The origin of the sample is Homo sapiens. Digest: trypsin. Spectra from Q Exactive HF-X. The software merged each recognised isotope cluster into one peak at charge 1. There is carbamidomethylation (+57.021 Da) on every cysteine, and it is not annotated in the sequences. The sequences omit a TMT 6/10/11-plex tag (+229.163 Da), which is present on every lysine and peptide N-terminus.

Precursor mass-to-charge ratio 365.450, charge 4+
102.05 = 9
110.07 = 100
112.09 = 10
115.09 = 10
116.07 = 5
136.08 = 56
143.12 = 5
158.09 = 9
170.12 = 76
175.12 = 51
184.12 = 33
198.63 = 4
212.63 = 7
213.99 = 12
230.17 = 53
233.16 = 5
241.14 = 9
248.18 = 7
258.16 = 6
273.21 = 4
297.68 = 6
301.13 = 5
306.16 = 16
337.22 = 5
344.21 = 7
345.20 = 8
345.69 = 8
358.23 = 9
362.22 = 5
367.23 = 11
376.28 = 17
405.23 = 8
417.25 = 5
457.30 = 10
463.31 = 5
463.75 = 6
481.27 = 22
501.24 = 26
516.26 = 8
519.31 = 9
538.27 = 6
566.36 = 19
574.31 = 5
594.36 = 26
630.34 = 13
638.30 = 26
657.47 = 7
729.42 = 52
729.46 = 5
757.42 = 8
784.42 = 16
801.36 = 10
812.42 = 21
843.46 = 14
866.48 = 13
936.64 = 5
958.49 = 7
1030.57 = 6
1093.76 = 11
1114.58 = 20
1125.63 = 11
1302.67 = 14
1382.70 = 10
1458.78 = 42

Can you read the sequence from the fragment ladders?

The uncharged mass of the precursor at m/z 365.450 (4+) is 1457.771 Da.

y series, C-terminal end first, starting from the mass of water plus a proton (19.018):
y1 175.12: +156.10 = R
y2 306.16: +131.04 = M
y3 405.23: +99.07 = V
y5 630.34: +225.11 = a mass that would fit P + Q
y7 843.46: +213.12 = a mass that would fit G + R, or N + V
y8 958.49: +115.03 = D
y9 1114.58: +156.09 = R
What is left from the last y ion to MH+: 344.20 = D with the terminal +229.16

Sequence with mass gaps: DRD{213.12}{225.11}VMR.

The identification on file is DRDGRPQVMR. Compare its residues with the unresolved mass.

213.12 = GR (calculated 213.123)
225.11 = PQ (calculated 225.111)
Total: 1457.772 Da calculated, 1457.771 Da from the precursor.

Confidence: 99%
Fragment matches:
immonium R-NH3 112.09
y1-NH3 158.09
y1 175.12
tag ion 230.17
y2 306.16
b1 345.20
y3 405.23
b6++ 463.75
y4-NH3 516.26
y5 630.34
b5-NH3 812.42
y7 843.46
y8 958.49
y9 1114.58
precursor 1458.78